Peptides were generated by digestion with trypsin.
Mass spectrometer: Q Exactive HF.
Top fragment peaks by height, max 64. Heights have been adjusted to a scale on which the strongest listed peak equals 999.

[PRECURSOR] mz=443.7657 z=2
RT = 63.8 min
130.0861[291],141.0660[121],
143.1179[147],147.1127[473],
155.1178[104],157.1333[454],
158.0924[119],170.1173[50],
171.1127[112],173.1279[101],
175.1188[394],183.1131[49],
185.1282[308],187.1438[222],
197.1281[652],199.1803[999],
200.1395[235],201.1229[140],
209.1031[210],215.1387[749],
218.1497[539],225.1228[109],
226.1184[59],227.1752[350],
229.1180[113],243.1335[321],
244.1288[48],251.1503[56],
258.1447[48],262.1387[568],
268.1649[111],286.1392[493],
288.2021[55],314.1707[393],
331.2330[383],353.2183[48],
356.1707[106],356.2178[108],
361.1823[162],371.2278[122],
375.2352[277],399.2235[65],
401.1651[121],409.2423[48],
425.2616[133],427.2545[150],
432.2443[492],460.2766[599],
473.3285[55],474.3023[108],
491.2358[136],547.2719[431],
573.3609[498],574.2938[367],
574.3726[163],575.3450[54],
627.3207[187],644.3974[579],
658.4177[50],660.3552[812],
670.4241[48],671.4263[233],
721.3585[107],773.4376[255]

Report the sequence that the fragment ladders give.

Precursor neutral mass is 885.517 Da (m/z 443.7657, charge state 2+).

y-ion ladder, read starting at the C-terminus, from H2O plus a proton (19.018):
y1 147.1127: +128.0949 = K
y2 218.1497: +71.0370 = A
y3 331.2330: +113.0833 = L/I
y4 460.2766: +129.0436 = E
y5 573.3609: +113.0843 = L/I
y6 644.3974: +71.0365 = A
Step from the last y ion to MH+: 242.13 = a gap (could be E + L/I, or K + N, in either order)

b series read N-terminus first; origin at a proton (1.007):
b2 243.1335: +242.1262 = a gap (could be E + L/I, or K + N, in either order)
b3 314.1707: +71.0372 = A
b4 427.2545: +113.0838 = L/I

From these steps alone: {242.1262}ALELAK. L stands for leucine or isoleucine, which have the same mass.

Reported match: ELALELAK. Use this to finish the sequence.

EL weighs 242.127, for the gap of 242.1262.
Peptide mass: 885.517 Da (calculated).

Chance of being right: 99%
Fragment assignments: 147.1127 = y1, 218.1497 = y2, 331.2330 = y3, 460.2766 = y4, 573.3609 = y5, 644.3974 = y6, 243.1335 = b2, 314.1707 = b3, 427.2545 = b4, 130.0861 = y1-NH3, 200.1395 = y2-H2O, 201.1229 = y2-NH3, 225.1228 = b2-H2O, 409.2423 = b4-H2O, 215.1387 = a2, 356.2178 = internal LEL